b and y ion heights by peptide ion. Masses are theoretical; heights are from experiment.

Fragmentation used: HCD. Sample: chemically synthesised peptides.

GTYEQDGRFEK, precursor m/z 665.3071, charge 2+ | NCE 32
147.113	31	y1
159.076	17	b2
276.155	6	y2
318.677	2	y5^2
322.140	13	b3
423.224	7	y3
440.220	11	y7^2
451.182	15	b4
504.741	26	y8^2
579.325	5	y4
586.273	77	y9^2
592.254	2	b10^2
636.346	71	y5
636.796	18	y10^2
694.268	2	b6
751.373	85	y6
879.432	100	y7
907.390	13	b8
1008.474	84	y8
1054.459	7	b9
1171.538	37	y9
1183.501	26	b10

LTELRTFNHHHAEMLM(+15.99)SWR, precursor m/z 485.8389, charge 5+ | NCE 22
175.119	4	y1
215.139	6	b2
224.619	3	y3^2
298.136	4	y4^2
354.679	3	y5^2
361.198	7	y2
448.230	45	y3
486.585	100	b12^3
529.599	42	b13^3
573.279	41	b14^3
595.266	29	y4
610.974	18	b15^3
793.895	11	b13^2
859.415	17	b14^2

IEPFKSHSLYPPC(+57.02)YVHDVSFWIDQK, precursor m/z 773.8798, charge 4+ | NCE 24
147.113	7	y1
243.134	88	b2
275.171	16	y2
390.198	5	y3
463.740	3	b8^2
503.282	3	y4
520.282	8	b9^2
569.282	3	y9^2
601.814	12	b10^2
630.966	22	y15^3
637.812	6	y10^2
652.654	4	b16^3
685.321	6	y16^3
836.430	4	y6
869.421	9	y21^3
897.419	12	y14^2
918.444	7	y22^3
923.462	5	y7
945.946	51	y15^2
950.795	100	y23^3
1027.477	10	y16^2
1137.557	4	y9
1202.620	8	b10

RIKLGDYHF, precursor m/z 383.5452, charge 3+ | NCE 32
166.086	39	y1
199.647	2	b3^2
256.189	32	b4^2
270.192	32	b2
284.700	4	b5^2
291.121	1	y4^2
303.145	52	y2
342.214	9	b6^2
376.174	1	y6^2
398.287	100	b3
423.745	6	b7^2
440.222	1	y7^2
466.208	26	y3
492.275	23	b8^2
511.371	3	b4
568.393	6	b5
581.235	7	y4
638.257	47	y5
683.420	30	b6
751.341	8	y6
846.483	7	b7
879.436	1	y7

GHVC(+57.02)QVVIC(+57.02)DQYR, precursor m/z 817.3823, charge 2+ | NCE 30
175.119	13	y1
195.088	100	b2
294.156	73	b3
454.187	25	b4
466.241	22	y3
581.268	7	y4
681.314	33	b6
741.298	36	y5
780.382	32	b7
788.872	9	y12^2
854.383	37	y6
893.466	6	b8
953.451	71	y7
1052.519	35	y8
1053.497	11	b9
1180.578	27	y9
1340.609	79	y10
1439.677	53	y11

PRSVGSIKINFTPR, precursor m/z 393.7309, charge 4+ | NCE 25
171.100	6	b3^2
175.119	15	y1
220.634	8	b4^2
254.161	8	b2
272.172	100	y2
341.193	22	b3
373.219	29	y3
413.251	7	b8^2
434.251	8	b12^3
438.259	21	y7^2
492.288	10	y13^3
494.801	16	y8^2
497.283	16	b5
520.288	19	y4
526.814	38	b10^2
538.317	19	y9^2
566.827	57	y10^2
584.315	13	b6
600.348	25	b11^2
616.362	15	y11^2
634.331	18	y5
697.399	12	b7
747.415	22	y6